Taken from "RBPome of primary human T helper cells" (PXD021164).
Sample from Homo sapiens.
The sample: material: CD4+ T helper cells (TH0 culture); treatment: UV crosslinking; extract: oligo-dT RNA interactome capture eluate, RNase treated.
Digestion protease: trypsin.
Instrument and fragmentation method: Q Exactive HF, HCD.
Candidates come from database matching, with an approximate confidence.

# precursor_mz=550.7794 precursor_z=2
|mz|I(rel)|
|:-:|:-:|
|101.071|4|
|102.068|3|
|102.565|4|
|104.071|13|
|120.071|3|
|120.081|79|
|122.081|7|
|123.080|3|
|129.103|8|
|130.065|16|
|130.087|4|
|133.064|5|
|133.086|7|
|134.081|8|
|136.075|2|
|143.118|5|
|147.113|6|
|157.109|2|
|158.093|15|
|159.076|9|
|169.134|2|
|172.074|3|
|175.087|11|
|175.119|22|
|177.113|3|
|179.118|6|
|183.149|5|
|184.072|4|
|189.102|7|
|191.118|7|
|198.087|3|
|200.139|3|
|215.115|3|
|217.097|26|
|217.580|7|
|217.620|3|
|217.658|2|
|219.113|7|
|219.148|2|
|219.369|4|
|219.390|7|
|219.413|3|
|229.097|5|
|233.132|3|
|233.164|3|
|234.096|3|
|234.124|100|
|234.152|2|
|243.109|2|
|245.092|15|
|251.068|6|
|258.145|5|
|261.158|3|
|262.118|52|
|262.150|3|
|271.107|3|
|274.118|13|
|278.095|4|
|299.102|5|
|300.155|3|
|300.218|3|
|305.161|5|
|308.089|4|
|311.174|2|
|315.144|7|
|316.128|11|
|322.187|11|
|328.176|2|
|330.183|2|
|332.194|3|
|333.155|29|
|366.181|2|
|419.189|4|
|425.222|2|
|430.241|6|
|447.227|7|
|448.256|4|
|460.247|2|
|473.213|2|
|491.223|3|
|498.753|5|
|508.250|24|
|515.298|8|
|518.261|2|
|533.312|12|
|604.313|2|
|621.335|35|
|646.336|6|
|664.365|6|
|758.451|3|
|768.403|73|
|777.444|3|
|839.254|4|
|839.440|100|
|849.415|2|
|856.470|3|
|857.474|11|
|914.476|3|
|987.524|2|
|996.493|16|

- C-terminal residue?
  Arginine (R).

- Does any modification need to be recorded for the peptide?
  Modified: yes (carbamidomethylation on E6).

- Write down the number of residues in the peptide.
  Number of residues: 8.

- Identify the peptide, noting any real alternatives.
  NFAFLE[Carbamidomethyl]FR
Posterior probability: 90%
Alternative assignments: nothing close

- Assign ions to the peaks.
  120.081 Imm-F
157.109 y1-18
158.093 y1-17
175.119 y1
191.118 int FA-28
219.113 int FA
233.164 int FL-28
234.124 a2
245.092 b2-17
261.158 int FL
262.118 b2
300.155 int LE[Carbamidomethyl]
305.161 a3
311.174 y4^2
315.144 b3-18
316.128 b3-17
322.187 y2
332.194 int AFL
333.155 b3
366.181 int FAF
447.227 int FLE[Carbamidomethyl]
491.223 y3-17
508.250 y3
518.261 int AFLE[Carbamidomethyl]
604.313 y4-17
621.335 y4
768.403 y5
839.440 y6

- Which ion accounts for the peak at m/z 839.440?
  m/z 839.440, ion y6, the last 6 residues (AFLEFR), charge 1+.

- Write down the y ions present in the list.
  y1, y2, y3, y4, y5 and y6.

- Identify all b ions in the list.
  b2 and b3.

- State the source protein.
  Splicing factor U2AF 65 kDa subunit (U2AF2, P26368), residues 196 to 203.